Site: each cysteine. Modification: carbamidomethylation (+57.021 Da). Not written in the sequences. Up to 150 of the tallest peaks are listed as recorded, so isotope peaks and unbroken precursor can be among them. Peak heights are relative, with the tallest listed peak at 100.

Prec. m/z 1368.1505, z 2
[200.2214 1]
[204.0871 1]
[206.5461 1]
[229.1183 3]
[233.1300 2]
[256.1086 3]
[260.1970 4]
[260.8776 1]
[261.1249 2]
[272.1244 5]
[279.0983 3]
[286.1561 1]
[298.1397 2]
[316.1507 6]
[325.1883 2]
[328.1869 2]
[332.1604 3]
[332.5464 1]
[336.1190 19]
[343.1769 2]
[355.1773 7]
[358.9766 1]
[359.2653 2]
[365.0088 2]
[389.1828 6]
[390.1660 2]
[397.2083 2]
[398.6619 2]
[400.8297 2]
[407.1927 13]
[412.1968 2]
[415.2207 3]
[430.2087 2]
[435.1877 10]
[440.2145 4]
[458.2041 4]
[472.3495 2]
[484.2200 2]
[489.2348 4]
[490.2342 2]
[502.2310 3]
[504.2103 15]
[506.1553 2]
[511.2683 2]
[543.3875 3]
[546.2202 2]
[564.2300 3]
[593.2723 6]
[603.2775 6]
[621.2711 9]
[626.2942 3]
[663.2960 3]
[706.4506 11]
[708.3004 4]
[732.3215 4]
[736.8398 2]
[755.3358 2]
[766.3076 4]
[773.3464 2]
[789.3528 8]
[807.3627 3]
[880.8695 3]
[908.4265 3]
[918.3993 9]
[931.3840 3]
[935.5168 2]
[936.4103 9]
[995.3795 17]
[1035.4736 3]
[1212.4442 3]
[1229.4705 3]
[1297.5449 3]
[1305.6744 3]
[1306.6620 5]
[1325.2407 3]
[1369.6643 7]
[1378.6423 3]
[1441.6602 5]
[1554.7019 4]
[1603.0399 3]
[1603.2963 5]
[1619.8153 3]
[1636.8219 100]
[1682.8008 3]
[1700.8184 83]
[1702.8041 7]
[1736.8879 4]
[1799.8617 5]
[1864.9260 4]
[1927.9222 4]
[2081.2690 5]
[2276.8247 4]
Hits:
1. YDGVWSVEVPYASAM[+15.9949]ENDYALVLK (99%)
Formula: C125H183N27O40S; Measured neutral mass: 2734.286 Da; Stretches of unproven order: Y1-D2, P10-E16, N17-D18, L23-K24
Assignments: {"1636.8219": "y15-CH4SO+", "1700.8184": "y15+", "336.1190": "b3+", "407.1927": "a4+", "706.4506": "y6+", "435.1877": "b4+", "936.4103": "b8+", "621.2711": "b5+", "918.3993": "b8-H2O+", "789.3528": "b7-H2O+", "316.1507": "internal SVE", "593.2723": "a5+", "272.1244": "internal DGV", "458.2041": "internal DGVW", "489.2348": "internal EVPY", "260.1970": "y2+", "1864.9260": "y17-CH4SO+", "708.3004": "b6+", "807.3627": "b7+", "1682.8008": "y15-H2O+", "502.2310": "internal WSVE", "332.1604": "internal PYA", "1305.6744": "y12-CH4SO+", "1035.4736": "b9+", "543.3875": "y5+", "279.0983": "b2+", "415.2207": "internal SVEV", "935.5168": "y8+", "359.2653": "y3+", "472.3495": "y4+", "430.2087": "internal GVWS", "506.1553": "internal M[+15.9949]END", "328.1869": "internal VEV", "490.2342": "internal EVPY iso1", "343.1769": "internal GVW", "298.1397": "internal SVE-H2O"}

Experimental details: Organism(s): Schistosoma mansoni. Sample conditions: material: esophageal fragment; time: adult, 45 days after mouse infection. Proteolysis was carried out with trypsin.